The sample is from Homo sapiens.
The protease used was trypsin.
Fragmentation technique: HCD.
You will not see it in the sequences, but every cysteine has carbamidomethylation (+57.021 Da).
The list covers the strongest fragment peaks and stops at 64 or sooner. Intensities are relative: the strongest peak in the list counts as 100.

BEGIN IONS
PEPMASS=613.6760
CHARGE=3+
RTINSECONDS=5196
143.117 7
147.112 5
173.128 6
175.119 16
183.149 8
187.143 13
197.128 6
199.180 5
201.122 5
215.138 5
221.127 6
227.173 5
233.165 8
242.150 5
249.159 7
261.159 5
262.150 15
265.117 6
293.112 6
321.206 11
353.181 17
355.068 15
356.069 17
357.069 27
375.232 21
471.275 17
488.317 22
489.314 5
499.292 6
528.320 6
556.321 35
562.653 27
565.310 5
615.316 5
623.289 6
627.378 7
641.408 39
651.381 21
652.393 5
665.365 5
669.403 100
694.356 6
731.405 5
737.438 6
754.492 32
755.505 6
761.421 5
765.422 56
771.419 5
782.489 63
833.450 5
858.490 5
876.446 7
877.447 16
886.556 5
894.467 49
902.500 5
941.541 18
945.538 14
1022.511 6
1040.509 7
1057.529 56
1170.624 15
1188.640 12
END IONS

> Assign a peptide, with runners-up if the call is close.
GRTIAGIIYENYLLSR, probability 0.99

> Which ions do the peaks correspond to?
173.13 (int LS-CO), 175.12 (y1), 187.14 (int TI-CO), 197.13 (int TI-H2O), 199.18 (int II-CO), 201.12 (int LS), 215.14 (int TI), 227.17 (int II), 242.15 (int IAG), 262.15 (y2), 265.12 (int YE-CO), 293.11 (int YE), 375.23 (y3), 488.32 (y4), 499.29 (b5), 528.32 (a6), 556.32 (b6), 641.41 (a7), 651.38 (y5), 669.40 (b7), 754.49 (a8), 765.42 (y6), 782.49 (b8), 876.45 (y7-H2O), 877.45 (y7-NH3), 894.47 (y7), 945.54 (b9), 1040.51 (y8-NH3), 1057.53 (y8), 1170.62 (y9), 1188.64 (b11)

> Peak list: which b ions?
b5, b6, b7, b8, b9 and b11.

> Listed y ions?
y1, y2, y3, y4, y5, y6, y7, y8 and y9.

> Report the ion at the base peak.
m/z 669.403 corresponds to b7, i.e. the first 7 residues (GRTIAGI), charge 1+.